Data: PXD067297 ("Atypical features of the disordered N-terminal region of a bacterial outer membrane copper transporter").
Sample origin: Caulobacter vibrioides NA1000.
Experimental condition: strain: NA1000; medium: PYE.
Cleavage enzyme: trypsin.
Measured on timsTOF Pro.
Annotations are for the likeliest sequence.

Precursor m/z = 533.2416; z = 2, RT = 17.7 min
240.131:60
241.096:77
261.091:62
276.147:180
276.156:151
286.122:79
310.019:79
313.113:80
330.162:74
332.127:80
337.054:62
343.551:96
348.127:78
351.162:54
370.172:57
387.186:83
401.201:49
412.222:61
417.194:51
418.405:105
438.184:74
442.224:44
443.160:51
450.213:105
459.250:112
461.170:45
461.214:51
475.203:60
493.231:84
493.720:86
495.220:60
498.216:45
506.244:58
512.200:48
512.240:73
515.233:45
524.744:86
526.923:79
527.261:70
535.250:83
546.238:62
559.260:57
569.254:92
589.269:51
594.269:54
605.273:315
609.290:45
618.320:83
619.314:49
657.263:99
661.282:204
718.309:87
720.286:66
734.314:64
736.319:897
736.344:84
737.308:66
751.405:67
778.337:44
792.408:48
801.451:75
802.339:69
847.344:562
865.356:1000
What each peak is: 276.156 [y2 +KE] | 605.273 [y5 +AEE] | 736.319 [y6 +M] | 865.356 [y7 +E] | 330.162 [b3 +SLE] | 461.214 [b4 +M] | 661.282 [b6 +AE] | 387.186 [y3-H2O] | 718.309 [y6-H2O] | 847.344 [y7-H2O] | 261.091 [int. EM] | 332.127 [int. EMA] | 461.170 [int. EMAE]
Peptide call: SLEMAEEKE, probability 99%
Modified residues: none | Molecular formula: C43H72N10O19S | Calculated monoisotopic mass: 1064.4696 Da | Intensity explained: 50% | Cleavages seen: 5 of 8 | Taxon: Caulobacter vibrioides | Specificity: one end was not made by the enzyme